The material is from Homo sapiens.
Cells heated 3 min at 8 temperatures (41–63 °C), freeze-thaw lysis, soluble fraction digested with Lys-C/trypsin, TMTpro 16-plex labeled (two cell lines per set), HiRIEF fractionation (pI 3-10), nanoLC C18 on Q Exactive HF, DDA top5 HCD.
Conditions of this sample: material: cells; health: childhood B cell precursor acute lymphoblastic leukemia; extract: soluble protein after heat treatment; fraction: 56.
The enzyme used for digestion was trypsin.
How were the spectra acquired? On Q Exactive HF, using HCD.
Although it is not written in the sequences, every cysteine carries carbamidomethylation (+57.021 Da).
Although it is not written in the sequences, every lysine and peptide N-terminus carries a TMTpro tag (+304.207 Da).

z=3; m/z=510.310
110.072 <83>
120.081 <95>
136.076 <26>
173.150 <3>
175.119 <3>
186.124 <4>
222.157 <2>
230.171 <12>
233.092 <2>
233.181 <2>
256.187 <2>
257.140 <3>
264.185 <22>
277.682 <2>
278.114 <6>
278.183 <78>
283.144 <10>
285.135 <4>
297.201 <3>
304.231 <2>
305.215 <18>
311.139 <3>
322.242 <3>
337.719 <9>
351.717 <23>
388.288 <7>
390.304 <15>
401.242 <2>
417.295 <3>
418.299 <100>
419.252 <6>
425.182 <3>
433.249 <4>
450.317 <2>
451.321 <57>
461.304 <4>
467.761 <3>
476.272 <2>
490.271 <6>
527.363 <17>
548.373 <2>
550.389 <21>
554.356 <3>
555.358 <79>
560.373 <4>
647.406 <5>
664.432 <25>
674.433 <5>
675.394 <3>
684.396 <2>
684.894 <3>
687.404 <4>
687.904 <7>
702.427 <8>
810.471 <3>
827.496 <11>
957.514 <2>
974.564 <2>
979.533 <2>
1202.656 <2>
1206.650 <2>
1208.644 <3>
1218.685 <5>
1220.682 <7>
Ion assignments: 110.072 -> imm. H, 120.081 -> imm. F, 136.076 -> imm. Y, 257.140 -> internal HF-28, 278.114 -> internal YN, 278.183 -> b2(2+), 283.144 -> internal FY-28, 285.135 -> internal HF, 305.215 -> cleaved tag, 311.139 -> internal FY, 351.717 -> b3(2+), 390.304 -> a1, 418.299 -> b1, 425.182 -> internal FYN, 433.249 -> b4(2+), 451.321 -> y1, 490.271 -> b5(2+), 527.363 -> a2, 550.389 -> y2, 555.358 -> b2, 647.406 -> y3-17, 664.432 -> y3, 674.433 -> a3, 702.427 -> b3, 810.471 -> y4-17, 827.496 -> y4, 974.564 -> y5, 979.533 -> b5
Suggested sequence: LHFYNVK
Match probability: 0.99
Elemental formula: C61[13C]14H115N13[15N]4O16
Monoisotopic mass: 1527.9059 Da
Share of listed intensity explained: 83%
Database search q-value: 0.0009
Protein: Protein transport protein Sec24C (SEC24C, P53992)
Organism: Homo sapiens
Peptide ends: one end was not made by the enzyme